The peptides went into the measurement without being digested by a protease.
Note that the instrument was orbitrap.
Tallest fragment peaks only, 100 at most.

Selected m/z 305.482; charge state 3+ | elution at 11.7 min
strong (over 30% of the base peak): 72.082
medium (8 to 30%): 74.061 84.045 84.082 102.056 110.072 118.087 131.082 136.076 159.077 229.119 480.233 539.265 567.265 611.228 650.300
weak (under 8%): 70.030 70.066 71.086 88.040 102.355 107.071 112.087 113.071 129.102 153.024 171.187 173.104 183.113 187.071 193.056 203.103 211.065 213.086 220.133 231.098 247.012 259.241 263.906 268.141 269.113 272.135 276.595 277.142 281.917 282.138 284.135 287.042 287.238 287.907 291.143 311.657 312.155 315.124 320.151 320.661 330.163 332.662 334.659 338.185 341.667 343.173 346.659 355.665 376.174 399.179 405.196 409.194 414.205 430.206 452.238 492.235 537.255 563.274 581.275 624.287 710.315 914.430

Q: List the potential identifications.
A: SADRHTEV
Estimated probability: 98%

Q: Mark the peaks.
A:
* 72.082 = Imm-V
* 74.061 = Imm-T
* 84.045 = Imm-E-H2O
* 88.040 = Imm-D
* 102.056 = Imm-E
* 110.072 = Imm-H
* 112.087 = Imm-R-NH3
* 118.087 = y1
* 131.082 = a2
* 159.077 = b2
* 187.071 = internal-AD
* 203.103 = internal-TE-CO
* 213.086 = internal-TE-H2O
* 229.119 = y2-H2O
* 231.098 = internal-TE
* 272.135 = internal-DR
* 284.135 = b5 2+
* 330.163 = y3-H2O
* 334.659 = b6 2+
* 343.173 = internal-ADR
* 399.179 = b7 2+
* 405.196 = y7-H2O 2+
* 409.194 = internal-DRH
* 414.205 = y7 2+
* 430.206 = b4
* 480.233 = internal-ADRH
* 539.265 = a5
* 567.265 = b5
* 650.300 = b6-H2O
* 914.430 = precursor

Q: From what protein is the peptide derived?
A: Protein numb homolog (NUMB, P49757), residues 599 to 606.

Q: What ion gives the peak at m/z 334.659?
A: m/z 334.659 is identified as b6 2+, representing the first 6 residues (SADRHT), charge 2+.

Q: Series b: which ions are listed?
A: b2, b4, b5, b6 and b7.